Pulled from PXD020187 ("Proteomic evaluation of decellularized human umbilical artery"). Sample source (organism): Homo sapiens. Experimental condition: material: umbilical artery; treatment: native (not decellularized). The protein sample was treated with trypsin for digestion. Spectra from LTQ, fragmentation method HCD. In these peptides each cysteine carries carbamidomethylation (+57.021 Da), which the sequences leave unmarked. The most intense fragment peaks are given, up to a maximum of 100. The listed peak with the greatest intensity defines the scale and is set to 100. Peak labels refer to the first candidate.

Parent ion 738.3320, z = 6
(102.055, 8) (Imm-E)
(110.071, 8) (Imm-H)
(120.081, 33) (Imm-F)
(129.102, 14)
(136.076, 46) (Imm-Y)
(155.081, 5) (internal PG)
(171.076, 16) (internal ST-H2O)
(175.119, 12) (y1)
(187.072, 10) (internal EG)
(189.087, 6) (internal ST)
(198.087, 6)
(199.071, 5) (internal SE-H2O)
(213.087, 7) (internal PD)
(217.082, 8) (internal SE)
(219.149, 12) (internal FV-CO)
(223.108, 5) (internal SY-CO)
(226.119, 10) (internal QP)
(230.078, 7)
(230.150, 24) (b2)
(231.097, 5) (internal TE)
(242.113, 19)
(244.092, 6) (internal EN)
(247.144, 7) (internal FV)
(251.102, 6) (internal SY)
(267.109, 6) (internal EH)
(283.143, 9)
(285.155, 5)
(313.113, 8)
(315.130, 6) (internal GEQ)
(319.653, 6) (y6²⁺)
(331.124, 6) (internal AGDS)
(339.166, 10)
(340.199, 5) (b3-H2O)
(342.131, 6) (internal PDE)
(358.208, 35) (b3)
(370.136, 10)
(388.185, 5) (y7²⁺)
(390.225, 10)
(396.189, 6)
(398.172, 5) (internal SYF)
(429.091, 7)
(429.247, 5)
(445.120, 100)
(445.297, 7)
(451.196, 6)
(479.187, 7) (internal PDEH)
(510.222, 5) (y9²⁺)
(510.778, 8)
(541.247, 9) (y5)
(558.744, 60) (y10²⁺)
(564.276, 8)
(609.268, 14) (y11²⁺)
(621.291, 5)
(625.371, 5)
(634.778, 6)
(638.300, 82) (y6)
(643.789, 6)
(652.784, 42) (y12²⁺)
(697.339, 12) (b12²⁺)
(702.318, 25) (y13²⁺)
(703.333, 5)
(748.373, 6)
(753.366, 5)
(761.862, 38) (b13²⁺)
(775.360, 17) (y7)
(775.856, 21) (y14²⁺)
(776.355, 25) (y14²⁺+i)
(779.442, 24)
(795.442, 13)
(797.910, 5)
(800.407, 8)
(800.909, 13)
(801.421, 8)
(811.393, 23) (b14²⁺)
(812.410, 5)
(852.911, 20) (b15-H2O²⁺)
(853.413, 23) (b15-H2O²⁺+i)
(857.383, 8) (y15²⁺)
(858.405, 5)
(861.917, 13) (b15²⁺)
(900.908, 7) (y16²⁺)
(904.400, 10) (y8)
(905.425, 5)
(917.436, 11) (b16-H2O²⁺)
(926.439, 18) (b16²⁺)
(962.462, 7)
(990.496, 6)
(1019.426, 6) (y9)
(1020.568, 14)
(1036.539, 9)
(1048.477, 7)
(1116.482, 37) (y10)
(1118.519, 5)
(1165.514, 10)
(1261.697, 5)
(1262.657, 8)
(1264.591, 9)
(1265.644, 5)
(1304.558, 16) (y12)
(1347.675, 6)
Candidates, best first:
* TKQPQENTTHVEEVTEAGDSEGEQSYFVSTPDEHPGGHDR, 99%
Monoisotopic mass: 4423.9337 Da; Intensity explained: 66%; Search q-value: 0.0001; Species: Homo sapiens; Neutral mass: 4423.948 Da; Order not fixed by the main ion series: T1-K2, P4-E12, A17-Q24, G36-D39